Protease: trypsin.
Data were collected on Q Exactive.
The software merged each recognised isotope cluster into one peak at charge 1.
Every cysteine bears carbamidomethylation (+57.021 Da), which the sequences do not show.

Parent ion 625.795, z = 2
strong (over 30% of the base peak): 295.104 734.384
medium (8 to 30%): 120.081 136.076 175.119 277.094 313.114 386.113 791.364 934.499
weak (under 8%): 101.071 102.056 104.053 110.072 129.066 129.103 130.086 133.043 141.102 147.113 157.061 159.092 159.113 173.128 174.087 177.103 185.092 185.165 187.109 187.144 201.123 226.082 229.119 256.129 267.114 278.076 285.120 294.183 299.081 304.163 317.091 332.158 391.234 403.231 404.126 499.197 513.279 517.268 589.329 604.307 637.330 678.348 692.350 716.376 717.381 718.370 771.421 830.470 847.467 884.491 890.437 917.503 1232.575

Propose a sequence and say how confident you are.
[Formyl]-QCSLPSFVER [90%]

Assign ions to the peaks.
y6 (734.384), y8 (934.499), y1 (175.119), immonium F (120.081), b3-H2O (386.113), b1 (157.061), b2 (317.091), immonium C(cam) (133.043), y7 (847.467), immonium Q (101.071), int SL (201.123), immonium E (102.056), b3 (404.126), y3 (403.231), y5 (637.330), b4-H2O (499.197), y6-H2O (716.376), int PS (185.092), a1 (129.066), y2 (304.163), b2-H2O (299.081), int VE (229.119), int PSF (332.158), int SL-CO (173.128)

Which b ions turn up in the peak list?
b1, b2 and b3.

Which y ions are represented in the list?
y1, y2, y3, y5, y6, y7 and y8.